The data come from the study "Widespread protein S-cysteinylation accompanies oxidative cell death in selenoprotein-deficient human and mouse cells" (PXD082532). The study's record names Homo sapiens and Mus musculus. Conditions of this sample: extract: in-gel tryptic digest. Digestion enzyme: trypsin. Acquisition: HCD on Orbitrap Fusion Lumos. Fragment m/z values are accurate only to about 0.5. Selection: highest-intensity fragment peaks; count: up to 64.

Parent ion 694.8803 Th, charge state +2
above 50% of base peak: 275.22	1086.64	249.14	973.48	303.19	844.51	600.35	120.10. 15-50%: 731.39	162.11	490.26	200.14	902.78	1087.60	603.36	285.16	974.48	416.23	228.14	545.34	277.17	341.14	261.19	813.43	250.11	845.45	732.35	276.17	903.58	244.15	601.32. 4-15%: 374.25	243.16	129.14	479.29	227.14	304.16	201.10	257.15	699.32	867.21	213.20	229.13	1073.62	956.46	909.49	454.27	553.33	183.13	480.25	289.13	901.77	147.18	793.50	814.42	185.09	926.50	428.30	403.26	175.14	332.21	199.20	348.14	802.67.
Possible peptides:
1. [Acetyl]-FLLELQISNNR (80%)
Matched peaks: [(275.22, "a(2)"), (1086.64, "y(9)"), (973.48, "y(8)"), (303.19, "b(2)"), (844.51, "y(7)"), (600.35, "y(10) 2+"), (120.10, "immonium F"), (731.39, "y(6)"), (162.11, "a(1)"), (490.26, "y(4)"), (1087.60, "y(9) M+1"), (603.36, "y(5)"), (285.16, "b(2)-H2O"), (974.48, "y(8) M+1"), (416.23, "b(3)"), (545.34, "b(4)"), (845.45, "y(7) M+1"), (732.35, "y(6) M+1"), (956.46, "y(8)-NH3"), (289.13, "y(2)"), (403.26, "y(3)"), (175.14, "y(1)")]